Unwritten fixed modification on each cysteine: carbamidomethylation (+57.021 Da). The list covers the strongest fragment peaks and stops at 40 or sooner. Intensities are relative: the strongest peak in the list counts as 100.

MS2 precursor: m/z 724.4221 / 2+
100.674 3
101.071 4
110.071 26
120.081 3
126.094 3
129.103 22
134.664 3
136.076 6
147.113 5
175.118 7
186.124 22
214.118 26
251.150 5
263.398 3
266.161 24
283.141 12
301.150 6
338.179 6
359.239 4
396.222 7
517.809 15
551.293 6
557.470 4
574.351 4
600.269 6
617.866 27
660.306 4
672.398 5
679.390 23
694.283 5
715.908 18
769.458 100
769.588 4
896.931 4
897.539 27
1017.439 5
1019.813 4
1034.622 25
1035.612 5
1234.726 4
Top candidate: NVSLHKPALEALR, probability 0.99
PTMs: none
Formula: C64H110N20O18
Calculated mass: 1446.8307 Da
Error: -0.7 ppm
Matched intensity: 69%
Bonds covered: 8 of 12
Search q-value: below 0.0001
Taxon: Nematostella vectensis
Observed mass: 1446.830 Da
Residues whose order the peaks leave open: N1-V2, A8-E10, A11-L12
Peak labels: 110.071 -> imm. H, 175.118 -> y1+, 186.124 -> a2+, 214.118 -> b2+, 251.150 -> int(LH), 266.161 -> int(HK), 283.141 -> b3-H2O+, 301.150 -> b3+, 359.239 -> y3+, 396.222 -> b4-H2O+, 517.809 -> y9++, 551.293 -> b5+, 574.351 -> y10++, 617.866 -> y11++, 672.398 -> y6+, 679.390 -> b6+, 715.908 -> prec-NH3++, 769.458 -> y7+, 1234.726 -> y11+

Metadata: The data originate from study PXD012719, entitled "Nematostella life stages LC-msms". The sample originates from Nematostella vectensis. Cleavage enzyme: trypsin. Instrument: Q Exactive; fragmentation: HCD.